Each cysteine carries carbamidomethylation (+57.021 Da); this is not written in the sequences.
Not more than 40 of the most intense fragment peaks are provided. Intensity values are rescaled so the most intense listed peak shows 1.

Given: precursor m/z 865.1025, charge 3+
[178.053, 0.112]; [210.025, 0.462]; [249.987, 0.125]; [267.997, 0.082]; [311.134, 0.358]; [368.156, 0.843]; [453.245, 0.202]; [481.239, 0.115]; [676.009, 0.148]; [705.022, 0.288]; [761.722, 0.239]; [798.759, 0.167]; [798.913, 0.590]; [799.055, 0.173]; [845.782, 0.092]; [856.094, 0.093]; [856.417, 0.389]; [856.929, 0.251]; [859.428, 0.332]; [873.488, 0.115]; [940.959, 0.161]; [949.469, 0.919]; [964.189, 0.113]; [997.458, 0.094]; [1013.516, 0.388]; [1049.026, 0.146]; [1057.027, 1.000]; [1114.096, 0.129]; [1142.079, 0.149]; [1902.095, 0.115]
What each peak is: b3 (311.13); b4 (368.16); a5 (453.25); b5 (481.24); y19^3 (761.72); y13^2 (798.91); y14^2 (856.42); parent-17^3 (859.43); y7 (873.49); y15-17^2 (940.96); y15^2 (949.47); y16^2 (1013.52); y17^2 (1057.03); y19^2 (1142.08)
Top hit: [Gln->pyro-Glu]-QAQGISKWDQSQSHRPLPYVER (fairly high)
Formula: C114H173N35O35
Intensity explained: 69%
Residues the ladder does not order: Q1-Q3, Q10-R15, P16-R22

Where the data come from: Species in the dataset: Leishmania tarentolae and Trypanosoma cruzi cruzi. The protein sample was treated with trypsin for digestion. Which instrument? Q Exactive.